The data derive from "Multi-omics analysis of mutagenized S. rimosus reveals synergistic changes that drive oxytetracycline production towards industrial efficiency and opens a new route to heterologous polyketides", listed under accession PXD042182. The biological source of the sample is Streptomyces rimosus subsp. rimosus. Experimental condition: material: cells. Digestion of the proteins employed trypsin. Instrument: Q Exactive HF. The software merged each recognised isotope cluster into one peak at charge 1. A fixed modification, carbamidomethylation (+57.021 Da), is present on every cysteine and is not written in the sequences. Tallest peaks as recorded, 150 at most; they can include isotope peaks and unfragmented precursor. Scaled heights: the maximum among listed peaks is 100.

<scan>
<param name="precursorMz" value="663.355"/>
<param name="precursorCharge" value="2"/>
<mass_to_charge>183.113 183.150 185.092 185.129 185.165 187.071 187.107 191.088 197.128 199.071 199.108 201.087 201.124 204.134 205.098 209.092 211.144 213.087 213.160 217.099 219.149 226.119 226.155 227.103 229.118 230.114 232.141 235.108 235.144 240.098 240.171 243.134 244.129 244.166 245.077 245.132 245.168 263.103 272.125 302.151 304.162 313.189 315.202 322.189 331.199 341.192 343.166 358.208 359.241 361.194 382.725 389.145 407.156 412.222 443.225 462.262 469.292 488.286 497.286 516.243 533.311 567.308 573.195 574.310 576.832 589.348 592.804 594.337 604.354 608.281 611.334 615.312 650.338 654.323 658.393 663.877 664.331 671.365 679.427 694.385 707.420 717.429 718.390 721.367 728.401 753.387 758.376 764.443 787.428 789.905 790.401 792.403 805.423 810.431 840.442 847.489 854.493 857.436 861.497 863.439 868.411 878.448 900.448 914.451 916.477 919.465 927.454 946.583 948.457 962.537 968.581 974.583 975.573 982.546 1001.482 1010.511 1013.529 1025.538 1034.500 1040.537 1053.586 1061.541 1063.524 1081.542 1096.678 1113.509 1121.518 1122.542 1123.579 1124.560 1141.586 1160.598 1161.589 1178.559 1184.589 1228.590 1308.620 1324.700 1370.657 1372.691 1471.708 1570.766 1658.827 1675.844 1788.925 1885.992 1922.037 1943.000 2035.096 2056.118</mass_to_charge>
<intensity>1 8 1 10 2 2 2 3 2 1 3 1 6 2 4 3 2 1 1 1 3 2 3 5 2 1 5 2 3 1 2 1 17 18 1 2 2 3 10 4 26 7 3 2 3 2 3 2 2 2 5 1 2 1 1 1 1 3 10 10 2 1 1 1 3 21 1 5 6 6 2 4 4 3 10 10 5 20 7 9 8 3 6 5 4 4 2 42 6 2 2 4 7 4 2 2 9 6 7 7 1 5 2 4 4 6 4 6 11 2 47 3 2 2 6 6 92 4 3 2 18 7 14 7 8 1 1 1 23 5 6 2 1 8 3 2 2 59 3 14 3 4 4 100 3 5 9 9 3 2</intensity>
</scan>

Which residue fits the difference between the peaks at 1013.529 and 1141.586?
Gap: 128.057 | Match: glutamine (Q) | Residue mass: 128.059

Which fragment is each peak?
{"359.241": "y3", "488.286": "y4", "658.393": "y6", "787.428": "y7", "916.477": "y8", "1013.529": "y9", "1141.586": "y10", "185.129": "b2", "313.189": "b3", "1123.579": "y10-H2O", "1124.560": "y10-NH3"}

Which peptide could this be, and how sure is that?
AIQPEEGLEAIR [0.99]

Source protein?
Phthiocerol/phenolphthiocerol synthesis polyketide synthase type I PpsE (ppsE3, A0ABY3ZBR3), residues 1397 to 1408.